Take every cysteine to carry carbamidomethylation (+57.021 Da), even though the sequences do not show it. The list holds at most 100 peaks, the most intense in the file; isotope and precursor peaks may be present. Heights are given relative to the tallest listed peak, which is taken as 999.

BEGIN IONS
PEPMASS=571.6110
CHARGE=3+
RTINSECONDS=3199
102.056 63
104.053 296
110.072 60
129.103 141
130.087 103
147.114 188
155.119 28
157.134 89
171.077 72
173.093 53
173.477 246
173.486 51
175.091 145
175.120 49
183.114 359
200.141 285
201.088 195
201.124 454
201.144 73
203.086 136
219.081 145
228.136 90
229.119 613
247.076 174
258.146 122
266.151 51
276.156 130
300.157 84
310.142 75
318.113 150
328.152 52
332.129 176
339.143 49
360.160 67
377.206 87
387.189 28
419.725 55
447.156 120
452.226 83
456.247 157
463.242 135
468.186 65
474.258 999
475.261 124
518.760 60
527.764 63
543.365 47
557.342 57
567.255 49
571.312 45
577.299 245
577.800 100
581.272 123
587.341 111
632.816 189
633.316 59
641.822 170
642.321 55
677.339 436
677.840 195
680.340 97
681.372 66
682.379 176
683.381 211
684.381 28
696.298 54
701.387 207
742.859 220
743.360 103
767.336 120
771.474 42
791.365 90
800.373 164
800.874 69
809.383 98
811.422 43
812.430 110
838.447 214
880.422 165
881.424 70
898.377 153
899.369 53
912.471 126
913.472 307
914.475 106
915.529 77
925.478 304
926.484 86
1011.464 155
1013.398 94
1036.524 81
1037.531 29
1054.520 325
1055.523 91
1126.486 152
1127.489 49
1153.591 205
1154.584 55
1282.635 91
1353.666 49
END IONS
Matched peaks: y1 at 147.114, y2 at 276.156, y3 at 377.206, y4 at 474.258, y5 at 587.341, y6 at 701.387, y7 at 838.447, y7^2 at 419.725, y8 at 925.478, y8^2 at 463.242, y9 at 1054.520, y9^2 at 527.764, y10 at 1153.591, y10^2 at 577.299, y11 at 1282.635, y11^2 at 641.822, y12 at 1353.666, y12^2 at 677.339, y13^2 at 742.859, y14^2 at 800.373, b2 at 229.119, b3 at 360.160, b10 at 1126.486, y1-H2O at 129.103, y1-NH3 at 130.087, y2-H2O at 258.146, y4-H2O at 456.247, y6-H2O at 683.381, y9-H2O^2 at 518.760, y11-H2O^2 at 632.816, y14-H2O^2 at 791.365, a2 at 201.124, internal-AE-CO at 173.093, internal-MA-CO at 175.091, internal-NI-CO at 200.141, internal-AE at 201.088, internal-MA at 203.086, internal-DM-CO at 219.081, internal-NI at 228.136, internal-DM at 247.076, internal-AEV at 300.157, internal-PTE-H2O at 310.142, internal-DMA at 318.113, internal-PTE at 328.152, internal-MAE at 332.129, internal-SHN at 339.143, internal-DMAE at 447.156, internal-SHNI at 452.226, internal-ESHN at 468.186, imm(E) at 102.056, imm(M) at 104.053, imm(H) at 110.072, internal-NI-CO iso1 at 201.144, y4 iso1 at 475.261, y10^2 iso1 at 577.800, y11-H2O^2 iso1 at 633.316, y11^2 iso1 at 642.321, y12^2 iso1 at 677.840, y6-H2O iso1 at 684.381, y13^2 iso1 at 743.360, y14^2 iso1 at 800.874, y8 iso1 at 926.484, y9 iso1 at 1055.523, b10 iso1 at 1127.489, y10 iso1 at 1154.584
Potential peptides:
1. LDMAEVESHNIPTEK [almost certain, 99%]
Modifications: none | Monoisotopic mass: 1711.8087 Da | Mass error: +1.4 ppm | Share of listed intensity explained: 75%

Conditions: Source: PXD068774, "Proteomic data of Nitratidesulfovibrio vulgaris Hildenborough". Organism(s): Nitratidesulfovibrio vulgaris str. Hildenborough. Sample details: strain: Hildenborough DSM 644; material: whole cell pellet; treatment: no sulfamethoxazole; dose: 0 µM; medium: hydrogen, acetate, sulfate; time: day 31, late stationary phase; extract: tryptic digest of crude extract. Protein cleavage by trypsin. Recorded with HCD fragmentation (instrument: Orbitrap Fusion).